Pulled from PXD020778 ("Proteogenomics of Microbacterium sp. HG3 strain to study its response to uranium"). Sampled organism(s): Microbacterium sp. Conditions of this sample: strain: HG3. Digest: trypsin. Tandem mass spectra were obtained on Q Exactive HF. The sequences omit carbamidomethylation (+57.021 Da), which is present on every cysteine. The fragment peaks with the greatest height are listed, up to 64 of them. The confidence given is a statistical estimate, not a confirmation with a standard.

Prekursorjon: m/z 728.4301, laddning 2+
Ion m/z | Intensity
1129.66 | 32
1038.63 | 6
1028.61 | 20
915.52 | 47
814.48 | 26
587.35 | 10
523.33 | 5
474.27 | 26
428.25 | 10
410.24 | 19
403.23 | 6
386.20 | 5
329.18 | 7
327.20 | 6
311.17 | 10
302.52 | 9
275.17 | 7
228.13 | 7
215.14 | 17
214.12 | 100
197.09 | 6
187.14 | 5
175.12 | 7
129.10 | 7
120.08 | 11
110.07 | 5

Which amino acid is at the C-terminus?
Lysine (K)

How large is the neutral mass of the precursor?
1454.846 Da, the result of (m/z minus 1.00728) times 2.

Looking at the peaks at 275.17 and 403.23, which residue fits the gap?
The gap equals 128.06 and corresponds to glutamine (Q), which has a residue mass of 128.06.

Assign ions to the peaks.
129.10: y1-H2O
187.14: int IT-CO
197.09: b2-NH3
214.12: b2
215.14: int IT
228.13: int NI
275.17: y2
311.17: int NIT-H2O
327.20: b3
329.18: int NIT
386.20: y3-NH3
403.23: y3
410.24: b4-H2O
428.25: b4
474.27: y4
523.33: b5-H2O
587.35: y5
814.48: y8
915.52: y9
1028.61: y10
1129.66: y11

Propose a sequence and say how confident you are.
  VNITITGAVIAQQK [99%]

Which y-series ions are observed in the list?
y2, y3, y4, y5, y8, y9, y10 and y11.

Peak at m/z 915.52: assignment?
Peak m/z 915.52 -> y9: the last 9 residues (TGAVIAQQK), charge 1+.

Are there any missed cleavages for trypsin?
No missed cleavages.